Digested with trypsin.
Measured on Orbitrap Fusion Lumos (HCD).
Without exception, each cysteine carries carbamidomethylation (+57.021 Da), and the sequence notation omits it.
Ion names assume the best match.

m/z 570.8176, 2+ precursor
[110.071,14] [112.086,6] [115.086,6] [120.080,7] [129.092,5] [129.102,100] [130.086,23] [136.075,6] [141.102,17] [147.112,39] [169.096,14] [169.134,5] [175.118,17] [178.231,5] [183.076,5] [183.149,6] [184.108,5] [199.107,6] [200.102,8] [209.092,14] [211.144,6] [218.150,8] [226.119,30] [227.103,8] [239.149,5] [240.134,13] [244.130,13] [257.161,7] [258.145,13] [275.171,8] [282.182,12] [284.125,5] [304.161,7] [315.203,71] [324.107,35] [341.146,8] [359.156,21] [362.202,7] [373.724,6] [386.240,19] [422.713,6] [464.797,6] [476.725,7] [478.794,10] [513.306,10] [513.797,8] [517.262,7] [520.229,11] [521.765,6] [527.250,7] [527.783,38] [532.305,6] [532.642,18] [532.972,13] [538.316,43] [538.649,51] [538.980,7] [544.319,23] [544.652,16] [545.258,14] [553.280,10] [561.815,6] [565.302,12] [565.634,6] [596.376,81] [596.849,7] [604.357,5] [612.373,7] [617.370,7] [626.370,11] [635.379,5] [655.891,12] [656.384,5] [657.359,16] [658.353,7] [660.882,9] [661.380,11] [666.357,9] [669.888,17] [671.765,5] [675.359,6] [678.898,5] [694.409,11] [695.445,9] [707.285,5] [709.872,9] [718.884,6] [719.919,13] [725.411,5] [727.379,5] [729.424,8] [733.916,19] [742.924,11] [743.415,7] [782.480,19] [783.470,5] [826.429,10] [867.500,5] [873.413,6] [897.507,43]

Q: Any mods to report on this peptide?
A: Yes. To report: deamidation on N1.

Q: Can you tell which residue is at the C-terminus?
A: The residue is lysine (K).

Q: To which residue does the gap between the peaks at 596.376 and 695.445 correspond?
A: The distance between the peaks is 99.069, which fits the residue mass of valine (V), 99.068.

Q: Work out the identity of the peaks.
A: 147.112 [y1 +K] | 218.150 [y2 +A] | 315.203 [y3 +P] | 386.240 [y4 +A] | 596.376 [y6 +PL] | 695.445 [y7 +V] | 782.480 [y8 +S] | 897.507 [y9 +D] | 513.306 [y10++ +K] | 244.130 [b2 +N(deam)K] | 359.156 [b3 +D] | 545.258 [b5 +SV] | 826.429 [b8 +PLA] | 129.102 [y1-H2O] | 130.086 [y1-NH3] | 226.119 [b2-H2O] | 227.103 [b2-NH3] | 341.146 [b3-H2O] | 527.250 [b5-H2O] | 517.262 [a5] | 561.815 [parent-H2O++] | 240.134 [internal-APA] | 282.182 [internal-PLA]

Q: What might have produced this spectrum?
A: {"N(deam)KDSVPLAPAK": "very high, 99%"}

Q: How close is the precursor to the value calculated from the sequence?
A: The mass error is +1.8 ppm, as the calculated m/z is 570.8166.